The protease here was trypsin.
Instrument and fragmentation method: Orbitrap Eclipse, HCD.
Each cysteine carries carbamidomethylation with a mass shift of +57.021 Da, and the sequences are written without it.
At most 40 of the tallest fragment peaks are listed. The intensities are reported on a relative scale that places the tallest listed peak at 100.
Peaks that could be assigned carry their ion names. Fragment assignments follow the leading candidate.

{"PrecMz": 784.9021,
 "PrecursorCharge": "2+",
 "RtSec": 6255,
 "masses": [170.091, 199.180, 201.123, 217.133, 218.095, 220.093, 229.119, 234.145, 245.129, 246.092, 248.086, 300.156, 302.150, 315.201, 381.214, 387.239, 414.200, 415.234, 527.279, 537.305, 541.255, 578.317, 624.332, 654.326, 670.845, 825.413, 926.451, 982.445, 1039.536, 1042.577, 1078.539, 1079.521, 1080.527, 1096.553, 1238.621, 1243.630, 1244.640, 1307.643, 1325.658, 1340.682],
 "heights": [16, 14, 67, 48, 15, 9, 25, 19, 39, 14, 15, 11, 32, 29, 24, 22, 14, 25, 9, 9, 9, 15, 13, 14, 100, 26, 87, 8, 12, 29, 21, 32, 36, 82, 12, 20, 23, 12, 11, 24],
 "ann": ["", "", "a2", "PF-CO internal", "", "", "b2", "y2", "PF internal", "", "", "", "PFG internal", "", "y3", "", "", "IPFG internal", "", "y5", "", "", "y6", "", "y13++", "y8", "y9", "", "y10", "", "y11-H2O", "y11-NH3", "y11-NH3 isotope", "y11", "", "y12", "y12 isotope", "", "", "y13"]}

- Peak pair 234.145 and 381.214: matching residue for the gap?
  The peaks are 147.069 apart, matching phenylalanine (F) with residue mass 147.068.

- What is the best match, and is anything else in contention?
  DIPFGITSNSGVFSK [99%]

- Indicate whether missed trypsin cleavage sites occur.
  Count: 0.